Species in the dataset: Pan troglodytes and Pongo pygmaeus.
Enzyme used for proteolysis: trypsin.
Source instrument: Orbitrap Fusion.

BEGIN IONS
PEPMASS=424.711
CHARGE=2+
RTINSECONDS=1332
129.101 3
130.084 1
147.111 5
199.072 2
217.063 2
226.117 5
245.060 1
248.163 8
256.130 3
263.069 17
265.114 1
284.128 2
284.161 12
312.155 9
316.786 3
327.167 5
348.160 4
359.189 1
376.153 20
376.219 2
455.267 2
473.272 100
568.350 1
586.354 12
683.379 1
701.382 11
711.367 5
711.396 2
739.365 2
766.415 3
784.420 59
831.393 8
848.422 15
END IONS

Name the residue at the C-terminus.
K, lysine.

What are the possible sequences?
M[Oxidation]DIPQTK [near certain, 99%]

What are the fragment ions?
147.111	y1
248.163	y2
376.219	y3
473.272	y4
586.354	y5
701.382	y6
263.069	b2
376.153	b3
129.101	y1-H2O
130.084	y1-NH3
359.189	y3-NH3
568.350	y5-H2O
199.072	b2-CH4SO
245.060	b2-H2O
312.155	b3-CH4SO
348.160	a3
848.422	prec
226.117	int PQ
327.167	int PQT

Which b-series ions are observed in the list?
b2 and b3.